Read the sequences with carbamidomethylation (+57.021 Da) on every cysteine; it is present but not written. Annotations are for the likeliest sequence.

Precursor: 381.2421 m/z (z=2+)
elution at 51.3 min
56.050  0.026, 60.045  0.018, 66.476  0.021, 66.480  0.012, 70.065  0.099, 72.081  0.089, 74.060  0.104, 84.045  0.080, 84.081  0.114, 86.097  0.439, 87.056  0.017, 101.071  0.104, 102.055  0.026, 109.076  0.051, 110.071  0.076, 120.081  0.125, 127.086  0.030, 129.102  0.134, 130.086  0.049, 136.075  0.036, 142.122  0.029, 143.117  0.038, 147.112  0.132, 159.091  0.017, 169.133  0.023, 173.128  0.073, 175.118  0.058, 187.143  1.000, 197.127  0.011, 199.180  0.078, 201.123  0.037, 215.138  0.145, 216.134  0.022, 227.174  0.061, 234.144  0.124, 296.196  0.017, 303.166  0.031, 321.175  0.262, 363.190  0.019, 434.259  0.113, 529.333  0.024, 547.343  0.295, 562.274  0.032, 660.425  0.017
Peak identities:
- y1, 147.11
- y2, 234.14
- y3, 321.18
- y4, 434.26
- y5, 547.34
- y6, 660.43
- b2, 215.14
- y1-18, 129.10
- y1-17, 130.09
- y2-18, 216.13
- y3-18, 303.17
- y5-18, 529.33
- b2-18, 197.13
- a1, 74.06
- a2, 187.14
- int(LS-28), 173.13
- int(IL-28), 199.18
- int(LS), 201.12
- int(IL), 227.17
- immonium S, 60.05
- immonium K-17, 84.08
- immonium L/I, 86.10
Best candidate: TILLSSK
Match probability: 95%
Could also be: none in contention
Calculated monoisotopic mass: 760.4695 Da; Explained intensity: 76%; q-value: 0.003; Measured neutral mass: 760.470 Da; Order not fixed by the main ion series: none

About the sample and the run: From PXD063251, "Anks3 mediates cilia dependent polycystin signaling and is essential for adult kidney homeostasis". The material is from Mus musculus. Sample details: strain: Pkd1 flox/flox; Pax8rtTA; TetOCre; material: primary kidney cell culture; extract: anti-Anks3 immunoprecipitate, 75 kDa gel band. Proteolytic enzyme: trypsin. Run on Q Exactive Plus.